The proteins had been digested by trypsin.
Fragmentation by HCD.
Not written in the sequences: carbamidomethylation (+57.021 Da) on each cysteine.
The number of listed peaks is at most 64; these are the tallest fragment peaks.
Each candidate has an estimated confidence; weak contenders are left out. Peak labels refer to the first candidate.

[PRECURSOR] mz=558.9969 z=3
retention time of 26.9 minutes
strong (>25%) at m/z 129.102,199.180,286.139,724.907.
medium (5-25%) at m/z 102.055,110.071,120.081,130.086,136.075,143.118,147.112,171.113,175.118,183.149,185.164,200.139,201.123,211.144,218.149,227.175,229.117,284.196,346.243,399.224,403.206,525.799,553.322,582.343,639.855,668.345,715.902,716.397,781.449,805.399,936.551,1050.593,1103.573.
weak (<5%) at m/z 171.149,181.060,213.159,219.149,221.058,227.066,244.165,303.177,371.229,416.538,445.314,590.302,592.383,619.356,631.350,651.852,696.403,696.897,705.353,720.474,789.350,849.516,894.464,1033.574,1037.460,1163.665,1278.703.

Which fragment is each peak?
102.055 = immonium E | 120.081 = immonium F | 129.102 = y1-H2O | 130.086 = y1-NH3 | 143.118 = internal IG-CO | 147.112 = y1 | 171.113 = internal IG | 199.180 = a2 | 200.139 = y2-H2O | 201.123 = y2-NH3 | 218.149 = y2 | 227.175 = b2 | 229.117 = internal ID | 284.196 = b3 | 286.139 = internal GID | 346.243 = y3 | 399.224 = internal IGID | 445.314 = y4 | 525.799 = y9^2+ | 553.322 = precursor-NH3^3+ | 582.343 = y10^2+ | 592.383 = y5 | 639.855 = y11^2+ | 696.403 = y12^2+ | 715.902 = y13-H2O^2+ | 716.397 = y13-NH3^2+ | 720.474 = y6 | 724.907 = y13^2+ | 781.449 = y14^2+ | 849.516 = y7 | 936.551 = y8 | 1033.574 = y9-NH3 | 1050.593 = y9 | 1278.703 = y11

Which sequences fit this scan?
IIGIDINSEKFVKAK (prob. 0.99)

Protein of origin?
All-trans-retinol dehydrogenase [NAD(+)] ADH4 (ADH4, P08319), residues 225 to 239.

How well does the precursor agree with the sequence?
The calculated m/z comes out at 558.9978, for an error of -1.6 ppm.

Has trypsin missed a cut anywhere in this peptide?
Missed after K10 and K13; count 2.